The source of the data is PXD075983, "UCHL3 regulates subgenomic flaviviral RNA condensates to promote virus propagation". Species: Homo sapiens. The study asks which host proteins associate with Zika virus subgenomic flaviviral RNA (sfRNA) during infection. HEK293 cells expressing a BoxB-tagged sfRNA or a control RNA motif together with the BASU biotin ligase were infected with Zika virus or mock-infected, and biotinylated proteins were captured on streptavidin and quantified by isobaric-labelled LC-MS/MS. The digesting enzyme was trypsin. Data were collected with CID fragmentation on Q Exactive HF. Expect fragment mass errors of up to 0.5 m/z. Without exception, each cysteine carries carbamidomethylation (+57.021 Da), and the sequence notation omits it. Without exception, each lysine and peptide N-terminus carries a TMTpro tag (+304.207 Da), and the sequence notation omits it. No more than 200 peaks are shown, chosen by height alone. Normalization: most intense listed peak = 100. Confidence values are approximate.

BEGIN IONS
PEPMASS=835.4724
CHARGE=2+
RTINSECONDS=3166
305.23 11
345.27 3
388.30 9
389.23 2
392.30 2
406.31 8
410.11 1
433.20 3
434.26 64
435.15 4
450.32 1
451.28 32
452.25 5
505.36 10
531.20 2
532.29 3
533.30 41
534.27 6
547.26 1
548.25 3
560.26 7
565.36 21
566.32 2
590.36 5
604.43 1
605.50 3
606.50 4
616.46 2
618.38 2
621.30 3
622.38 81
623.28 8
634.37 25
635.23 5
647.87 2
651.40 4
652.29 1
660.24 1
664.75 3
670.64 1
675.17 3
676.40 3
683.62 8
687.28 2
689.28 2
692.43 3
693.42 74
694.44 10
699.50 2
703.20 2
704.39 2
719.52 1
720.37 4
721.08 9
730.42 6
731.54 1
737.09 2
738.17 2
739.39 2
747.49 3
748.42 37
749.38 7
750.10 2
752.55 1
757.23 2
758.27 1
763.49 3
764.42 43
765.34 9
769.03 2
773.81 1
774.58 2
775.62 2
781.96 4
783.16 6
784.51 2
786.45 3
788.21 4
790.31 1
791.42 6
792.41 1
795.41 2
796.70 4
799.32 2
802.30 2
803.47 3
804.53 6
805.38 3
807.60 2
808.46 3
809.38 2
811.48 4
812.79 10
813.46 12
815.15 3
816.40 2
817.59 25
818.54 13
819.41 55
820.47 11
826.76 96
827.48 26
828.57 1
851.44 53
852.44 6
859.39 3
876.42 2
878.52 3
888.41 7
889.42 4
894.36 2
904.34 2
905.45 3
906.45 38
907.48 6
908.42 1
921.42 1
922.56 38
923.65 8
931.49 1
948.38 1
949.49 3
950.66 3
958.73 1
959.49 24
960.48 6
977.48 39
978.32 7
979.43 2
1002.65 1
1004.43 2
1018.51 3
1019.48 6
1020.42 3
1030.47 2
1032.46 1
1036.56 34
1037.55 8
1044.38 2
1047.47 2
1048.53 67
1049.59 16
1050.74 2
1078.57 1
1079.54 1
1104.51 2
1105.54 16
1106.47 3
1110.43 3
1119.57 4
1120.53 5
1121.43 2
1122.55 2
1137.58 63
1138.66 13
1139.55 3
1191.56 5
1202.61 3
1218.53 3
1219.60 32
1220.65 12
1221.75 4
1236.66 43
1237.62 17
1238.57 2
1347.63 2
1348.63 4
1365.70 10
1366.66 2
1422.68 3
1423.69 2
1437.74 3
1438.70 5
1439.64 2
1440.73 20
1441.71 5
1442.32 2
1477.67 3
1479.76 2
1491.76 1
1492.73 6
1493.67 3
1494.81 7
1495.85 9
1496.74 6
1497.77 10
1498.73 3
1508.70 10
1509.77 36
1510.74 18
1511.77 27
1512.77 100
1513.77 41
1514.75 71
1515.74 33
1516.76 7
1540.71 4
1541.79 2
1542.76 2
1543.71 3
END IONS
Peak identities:
451.28,y1
565.36,y2
622.38,y3
693.42,y4
764.42,y5
851.44,y6
922.56,y7
1036.56,y8
1137.58,y9
1236.66,y10
434.26,b1
533.30,b2
634.37,b3
748.42,b4
819.41,b5
906.45,b6
977.48,b7
1048.53,b8
1105.54,b9
1219.60,b10
905.45,y7-NH3
1018.51,y8-H2O
1019.48,y8-NH3
1119.57,y9-H2O
1120.53,y9-NH3
730.42,b4-H2O
802.30,b5-NH3
888.41,b6-H2O
959.49,b7-H2O
1202.61,b10-NH3
406.31,a1
505.36,a2
720.37,a4
826.76,precursor-H2O^2
435.15,b1 M+1
452.25,y1 M+1
534.27,b2 M+1
566.32,y2 M+1
623.28,y3 M+1
635.23,b3 M+1
694.44,y4 M+1
731.54,b4-H2O M+1
749.38,b4 M+1
765.34,y5 M+1
820.47,b5 M+1
852.44,y6 M+1
907.48,b6 M+1
923.65,y7 M+1
978.32,b7 M+1
1020.42,y8-NH3 M+1
1037.55,y8 M+1
1049.59,b8 M+1
1106.47,b9 M+1
1121.43,y9-NH3 M+1
1138.66,y9 M+1
1220.65,b10 M+1
1237.62,y10 M+1
First choice: EVTNASAAGNK, almost certain
Molecular formula: C58[13C]14H122N16[15N]4O24
Precursor error: +0.6 ppm
Intensity explained: 60%
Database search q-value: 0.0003
Source protein: DNA polymerase delta subunit 3 (POLD3, Q15054)
Measured neutral mass: 1668.930 Da
Stretches of unproven order: none